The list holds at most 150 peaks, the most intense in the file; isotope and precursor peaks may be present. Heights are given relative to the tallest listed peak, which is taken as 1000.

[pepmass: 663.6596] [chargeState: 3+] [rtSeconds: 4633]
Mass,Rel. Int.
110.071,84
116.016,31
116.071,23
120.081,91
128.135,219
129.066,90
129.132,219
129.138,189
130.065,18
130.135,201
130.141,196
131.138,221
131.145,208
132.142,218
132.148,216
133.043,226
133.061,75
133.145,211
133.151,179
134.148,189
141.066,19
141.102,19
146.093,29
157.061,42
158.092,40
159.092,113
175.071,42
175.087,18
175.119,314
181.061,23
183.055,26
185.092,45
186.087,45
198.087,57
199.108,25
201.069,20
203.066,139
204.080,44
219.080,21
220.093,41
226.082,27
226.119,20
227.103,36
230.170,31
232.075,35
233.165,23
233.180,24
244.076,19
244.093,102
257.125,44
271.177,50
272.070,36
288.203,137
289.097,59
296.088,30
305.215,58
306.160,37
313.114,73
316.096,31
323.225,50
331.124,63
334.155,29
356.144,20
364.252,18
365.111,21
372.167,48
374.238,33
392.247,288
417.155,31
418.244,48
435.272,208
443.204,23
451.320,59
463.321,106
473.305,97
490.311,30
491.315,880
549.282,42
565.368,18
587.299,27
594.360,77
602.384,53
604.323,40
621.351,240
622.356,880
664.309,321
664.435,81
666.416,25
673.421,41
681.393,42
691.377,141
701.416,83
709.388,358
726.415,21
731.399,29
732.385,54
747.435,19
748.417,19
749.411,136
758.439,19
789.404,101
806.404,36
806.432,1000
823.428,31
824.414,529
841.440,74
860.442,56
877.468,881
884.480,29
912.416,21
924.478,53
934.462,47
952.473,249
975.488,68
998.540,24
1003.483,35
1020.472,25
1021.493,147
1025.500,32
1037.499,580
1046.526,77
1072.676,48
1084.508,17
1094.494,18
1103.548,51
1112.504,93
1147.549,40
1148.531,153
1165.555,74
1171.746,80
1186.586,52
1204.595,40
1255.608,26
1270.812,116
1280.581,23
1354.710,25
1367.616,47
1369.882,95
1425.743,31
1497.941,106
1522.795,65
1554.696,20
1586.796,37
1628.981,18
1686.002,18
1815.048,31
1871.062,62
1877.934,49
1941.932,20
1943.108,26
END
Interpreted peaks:
y(1) +R: 175.119
y(2) +L: 288.203
y(3) +F: 435.272
y(4) +W: 621.351
y(5) +Q: 749.411
y(6) +G: 806.432
y(7) +A: 877.468
y(8) +C[Carbamidomethyl]: 1037.499
y(9) +Q: 1165.555
y(10) +D: 1280.581
y(11) +S: 1367.616
b(1) +[TMTpro]-S: 392.247
b(2) +V: 491.315
b(3) +M: 622.356
b(4) +S: 709.388
b(5) +D: 824.414
b(6) +Q: 952.473
b(7) +C[Carbamidomethyl]: 1112.504
b(11): 1554.696
y(1)-NH3: 158.092
y(2)-NH3: 271.177
y(3)-NH3: 418.244
y(4)-NH3: 604.323
y(5)-NH3: 732.385
y(6)-NH3: 789.404
y(7)-NH3: 860.442
y(8)-NH3: 1020.472
y(9)-NH3: 1148.531
b(2)-H2O: 473.305
b(4)-H2O: 691.377
b(5)-H2O: 806.404
b(6)-H2O: 934.462
b(7)-H2O: 1094.494
a(1): 364.252
a(2): 463.321
a(3): 594.360
a(4): 681.393
a(6): 924.478
a(7): 1084.508
int AG: 129.066
int SD-CO: 175.071
int GQ: 186.087
int MS-H2O: 201.069
int SD: 203.066
int C[Carbamidomethyl]A-CO: 204.080
int MS: 219.080
int C[Carbamidomethyl]A: 232.075
int DQ: 244.093
int AGQ: 257.125
int QC[Carbamidomethyl]: 289.097
int WF-CO: 306.160
int SDQ-H2O: 313.114
int SDQ: 331.124
int WF: 334.155
int GQW: 372.167
int QC[Carbamidomethyl]AG: 417.155
int AGQW: 443.204
imm. F: 120.081
imm. C(cam): 133.043
imm. W: 159.092
tag ion: 305.215
reporter ion: 128.135
reporter ion: 129.132
reporter ion: 129.138
reporter ion: 130.135
reporter ion: 130.141
reporter ion: 131.138
reporter ion: 131.145
reporter ion: 132.142
reporter ion: 132.148
reporter ion: 133.145
reporter ion: 133.151
reporter ion: 134.148
Call: [TMTpro]-SVMSDQC[Carbamidomethyl]AGQWFLR
Certainty: very high
Not ruled out: none found
Modifications: a TMTpro tag on the N-terminus and carbamidomethylation on C7
Elemental formula: C80[13C]7H134N22[15N]2O25S2
Precursor mass error: +0.0 ppm
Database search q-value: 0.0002
Neutral mass: 1987.957 Da
Residues the ladder does not order: none

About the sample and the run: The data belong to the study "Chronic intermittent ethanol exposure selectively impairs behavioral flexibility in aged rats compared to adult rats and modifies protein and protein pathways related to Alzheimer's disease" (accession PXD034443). Species sampled: Rattus norvegicus. Sample details: material: hippocampus; time: aged (70 weeks old at start); tmt mix: ethanol gavage and water gavage rats; fraction: 7. Protein digestion was performed with trypsin. The mass spectrometer was Q Exactive HF.